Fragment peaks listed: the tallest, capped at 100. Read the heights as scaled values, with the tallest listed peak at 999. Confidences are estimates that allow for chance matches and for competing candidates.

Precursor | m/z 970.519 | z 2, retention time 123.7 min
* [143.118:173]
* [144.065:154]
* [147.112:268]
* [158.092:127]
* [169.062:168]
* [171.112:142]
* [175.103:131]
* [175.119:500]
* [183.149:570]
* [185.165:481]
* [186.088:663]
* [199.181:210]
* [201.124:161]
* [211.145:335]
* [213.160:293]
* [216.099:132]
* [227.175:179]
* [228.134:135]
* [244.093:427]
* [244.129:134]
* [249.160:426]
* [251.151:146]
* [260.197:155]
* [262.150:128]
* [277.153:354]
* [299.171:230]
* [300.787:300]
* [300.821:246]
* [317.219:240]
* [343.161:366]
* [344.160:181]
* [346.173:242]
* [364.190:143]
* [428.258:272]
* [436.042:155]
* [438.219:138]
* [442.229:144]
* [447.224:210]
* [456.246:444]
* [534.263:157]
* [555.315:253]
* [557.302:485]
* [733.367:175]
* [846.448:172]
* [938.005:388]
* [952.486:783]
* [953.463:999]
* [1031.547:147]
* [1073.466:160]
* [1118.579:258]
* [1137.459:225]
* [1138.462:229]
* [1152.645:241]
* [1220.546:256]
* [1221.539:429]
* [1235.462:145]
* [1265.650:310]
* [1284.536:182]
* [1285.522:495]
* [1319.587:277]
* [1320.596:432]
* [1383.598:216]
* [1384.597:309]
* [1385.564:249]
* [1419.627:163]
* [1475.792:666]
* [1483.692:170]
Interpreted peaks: {"y1": 147.112, "y2-NH3": 244.129, "a2": 249.160, "b2": 277.153, "b3-H2O": 346.173, "b3": 364.190, "b4-H2O": 447.224, "y4": 534.263, "y6": 733.367, "y7": 846.448, "y8": 1031.547, "y9": 1118.579, "y10": 1265.650, "y12": 1475.792}
Sequences that fit:
* YLSTPIFSK(+57.02)LAQWSNK: 90%
Mods: carbamidomethylation on K9
Bond coverage: 10 of 15
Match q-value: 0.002
Measured neutral mass: 1939.023 Da
Order not fixed by the main ion series: Y1-L2, P5-I6, A11-Q12, W13-N15

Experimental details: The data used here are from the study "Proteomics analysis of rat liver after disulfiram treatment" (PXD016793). The sample under study is from Rattus norvegicus. The sample: strain: Sprague-Dawley; material: liver; treatment: disulfiram; dose: 100 mg/kg body weight; medium: standard diet; time: 12 weeks. Digestion enzyme: trypsin. Measured on Q Exactive (HCD).